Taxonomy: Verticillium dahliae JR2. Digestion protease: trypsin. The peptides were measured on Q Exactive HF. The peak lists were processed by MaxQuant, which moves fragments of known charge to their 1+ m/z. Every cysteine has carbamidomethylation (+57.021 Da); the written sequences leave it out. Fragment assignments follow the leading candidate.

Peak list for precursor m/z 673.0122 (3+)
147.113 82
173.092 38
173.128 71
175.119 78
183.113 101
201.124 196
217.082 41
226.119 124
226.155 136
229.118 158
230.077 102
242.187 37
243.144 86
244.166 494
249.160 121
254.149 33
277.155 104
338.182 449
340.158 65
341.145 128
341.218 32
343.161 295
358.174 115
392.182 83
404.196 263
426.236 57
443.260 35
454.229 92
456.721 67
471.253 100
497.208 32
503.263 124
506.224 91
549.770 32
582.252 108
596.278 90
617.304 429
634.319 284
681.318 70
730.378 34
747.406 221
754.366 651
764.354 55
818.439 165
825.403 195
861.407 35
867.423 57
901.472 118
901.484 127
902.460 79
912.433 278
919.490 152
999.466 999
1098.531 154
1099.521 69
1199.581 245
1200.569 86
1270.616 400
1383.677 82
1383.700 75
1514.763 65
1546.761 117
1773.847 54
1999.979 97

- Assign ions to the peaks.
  [(147.11, "y1 +K"), (244.17, "y2 +P"), (404.20, "y3 +C"), (503.26, "y4 +V"), (617.30, "y5 +N"), (754.37, "y6 +H"), (825.40, "y7 +A"), (912.43, "y8 +S"), (456.72, "y8++"), (999.47, "y9 +S"), (1098.53, "y10 +V"), (549.77, "y10++"), (1199.58, "y11 +T"), (1270.62, "y12 +A"), (1383.70, "y13 +I"), (1546.76, "y14 +Y"), (243.14, "b2 +KN"), (358.17, "b3 +D"), (471.25, "b4 +I"), (634.32, "b5 +Y"), (747.41, "b6 +I"), (818.44, "b7 +A"), (919.49, "b8 +T"), (1514.76, "b14"), (1773.85, "b16 +VC"), (226.16, "y2-H2O"), (226.12, "b2-NH3"), (340.16, "b3-H2O"), (341.15, "b3-NH3"), (454.23, "b4-NH3"), (730.38, "b6-NH3"), (901.47, "b8-H2O"), (902.46, "b8-NH3"), (443.26, "a4"), (173.09, "int(AT)"), (173.13, "int(TV-CO)"), (183.11, "int(TV-H2O)"), (201.12, "int(TV)"), (229.12, "int(DI)"), (230.08, "int(ND)"), (249.16, "int(IY-CO)"), (277.16, "int(IY)"), (343.16, "int(NDI)"), (392.18, "int(DIY)"), (506.22, "int(NDIY)")]

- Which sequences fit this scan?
  1) KNDIYIATVSSAHNVCPK, confident, 99%